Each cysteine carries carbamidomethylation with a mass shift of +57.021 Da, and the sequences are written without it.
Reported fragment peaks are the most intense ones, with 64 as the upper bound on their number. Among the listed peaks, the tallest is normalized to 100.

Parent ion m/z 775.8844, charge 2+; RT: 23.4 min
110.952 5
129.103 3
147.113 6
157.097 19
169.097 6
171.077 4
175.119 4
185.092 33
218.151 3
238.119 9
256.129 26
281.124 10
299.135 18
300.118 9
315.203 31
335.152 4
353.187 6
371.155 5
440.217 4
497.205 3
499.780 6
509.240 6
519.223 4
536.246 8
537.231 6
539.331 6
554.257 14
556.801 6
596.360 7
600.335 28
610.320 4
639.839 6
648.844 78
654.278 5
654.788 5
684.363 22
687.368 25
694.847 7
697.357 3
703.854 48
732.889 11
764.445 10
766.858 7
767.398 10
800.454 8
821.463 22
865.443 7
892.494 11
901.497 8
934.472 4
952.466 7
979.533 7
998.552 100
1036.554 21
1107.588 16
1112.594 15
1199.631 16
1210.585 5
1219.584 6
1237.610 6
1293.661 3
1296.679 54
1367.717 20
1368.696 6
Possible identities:
#1 GSP(+15.99)GEAGSAGPAGPPGLR: 55%
#2 another sequence or form: 45%
Neutral mass: 1549.754 Da
Peak assignments: y16++ (703.854); y9+ (821.463); y12+ (1036.554); y13+ (1107.588); y10+ (892.494); y8+ (764.445); y11+ (979.533); y16-H2O++ (694.847); y5+ (539.331); y1+ (175.119); y15+ (1293.661); b6-H2O+ (497.205)

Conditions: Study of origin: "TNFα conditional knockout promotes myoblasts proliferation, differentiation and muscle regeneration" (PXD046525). Sample: Mus musculus. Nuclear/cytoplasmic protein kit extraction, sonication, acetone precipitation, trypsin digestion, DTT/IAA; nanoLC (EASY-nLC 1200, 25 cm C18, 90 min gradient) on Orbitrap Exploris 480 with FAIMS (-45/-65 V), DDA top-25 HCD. Sample details: material: primary myoblasts; genotype: floxed control (Tnf flox); time: 2 days differentiation; extract: nuclear protein fraction. Protease: trypsin. Spectra from Orbitrap Exploris 480, fragmentation method HCD.